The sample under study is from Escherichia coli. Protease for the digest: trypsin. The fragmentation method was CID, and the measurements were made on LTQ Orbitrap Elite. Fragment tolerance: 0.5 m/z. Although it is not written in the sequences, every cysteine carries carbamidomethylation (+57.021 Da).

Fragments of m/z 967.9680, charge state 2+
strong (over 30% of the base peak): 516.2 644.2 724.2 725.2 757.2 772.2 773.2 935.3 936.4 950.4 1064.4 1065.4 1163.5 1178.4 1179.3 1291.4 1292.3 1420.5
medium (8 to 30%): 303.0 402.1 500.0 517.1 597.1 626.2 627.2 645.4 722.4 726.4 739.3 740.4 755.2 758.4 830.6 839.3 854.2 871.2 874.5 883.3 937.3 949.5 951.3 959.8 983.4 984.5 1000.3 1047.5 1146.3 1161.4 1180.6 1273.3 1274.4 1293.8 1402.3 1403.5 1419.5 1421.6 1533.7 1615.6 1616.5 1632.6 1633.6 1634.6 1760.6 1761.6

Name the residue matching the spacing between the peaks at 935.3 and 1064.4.
It works out to 129.1, which fits glutamate (E) (residue mass 129.0).

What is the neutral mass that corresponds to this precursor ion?
The value is 1933.921 Da, the product of (m/z − 1.00728) and 2.

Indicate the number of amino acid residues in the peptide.
16 residues long.

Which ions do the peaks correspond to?
303.0 = y2, 402.1 = y3, 516.2 = y4, 644.2 = y5, 772.2 = y6, 935.3 = y7, 1064.4 = y8, 1178.4 = y9, 1420.5 = y11, 839.3 = y13++, 757.2 = b7, 871.2 = b8, 1000.3 = b9, 1163.5 = b10, 1419.5 = b12, 1533.7 = b13, 1632.6 = b14, 1760.6 = b15, 755.2 = y6-NH3, 1161.4 = y9-NH3, 739.3 = b7-H2O, 854.2 = b8-NH3, 983.4 = b9-NH3, 1146.3 = b10-NH3, 1273.3 = b11-H2O, 1274.4 = b11-NH3, 1615.6 = b14-NH3, 626.2 = y5-H2O or b6-H2O, 627.2 = y5-NH3 or b6-NH3, 1291.4 = y10 or b11, 517.1 = y4 M+1, 645.4 = y5 M+1, 773.2 = y6 M+1, 936.4 = y7 M+1, 984.5 = b9-NH3 M+1, 1179.3 = y9 M+1, 1421.6 = y11 M+1, 1616.5 = b14-NH3 M+1, 1633.6 = b14 M+1, 1761.6 = b15 M+1

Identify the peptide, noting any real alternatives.
GISEQELNEYQQNVQR, probability 0.99